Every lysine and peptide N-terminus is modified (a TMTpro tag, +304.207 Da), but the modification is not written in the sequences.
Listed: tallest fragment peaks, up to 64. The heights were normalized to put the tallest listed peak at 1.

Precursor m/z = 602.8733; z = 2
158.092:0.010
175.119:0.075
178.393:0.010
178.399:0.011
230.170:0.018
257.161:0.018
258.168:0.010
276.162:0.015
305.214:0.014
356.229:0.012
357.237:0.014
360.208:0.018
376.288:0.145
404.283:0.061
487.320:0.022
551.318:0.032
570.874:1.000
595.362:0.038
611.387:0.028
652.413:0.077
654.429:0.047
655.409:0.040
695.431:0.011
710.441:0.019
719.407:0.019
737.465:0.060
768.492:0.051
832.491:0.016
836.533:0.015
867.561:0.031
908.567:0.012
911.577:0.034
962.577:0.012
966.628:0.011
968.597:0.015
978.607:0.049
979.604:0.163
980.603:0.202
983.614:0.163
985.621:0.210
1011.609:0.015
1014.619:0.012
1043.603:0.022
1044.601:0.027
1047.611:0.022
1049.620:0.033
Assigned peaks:
m/z 175.119: y1+
m/z 654.429: y6+
m/z 404.283: b1+
m/z 551.318: b2+
m/z 719.407: b4+
m/z 832.491: b5+
m/z 158.092: y1-NH3+
m/z 257.161: y2-NH3+
m/z 356.229: y3-NH3+
m/z 737.465: y7-CH4SO+
m/z 487.320: b2-CH4SO+
m/z 655.409: b4-CH4SO+
m/z 768.492: b5-CH4SO+
m/z 867.561: b6-CH4SO+
m/z 966.628: b7-CH4SO+
m/z 376.288: a1+
m/z 570.874: precursor-CH4SO++
m/z 305.214: cleaved tag
ID: VM[+15.9949]PAIVVR [highly likely, 90%]
Elemental formula: C48[13C]7H98N12[15N]2O13S; Bond coverage: 5 of 7; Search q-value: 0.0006; From protein: Large ribosomal subunit protein uL14A (RPL23A, P0CX41)

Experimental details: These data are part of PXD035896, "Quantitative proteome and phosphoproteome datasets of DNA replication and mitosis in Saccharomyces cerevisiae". The sample material stems from Saccharomyces cerevisiae. Recorded for this sample: strain: W303; material: cells; genotype: wild type; medium: YEPD (yeast extract, peptone, glucose); method: TMT isobaric labelling. Proteins were subjected to digestion with trypsin. Dissociation method: HCD.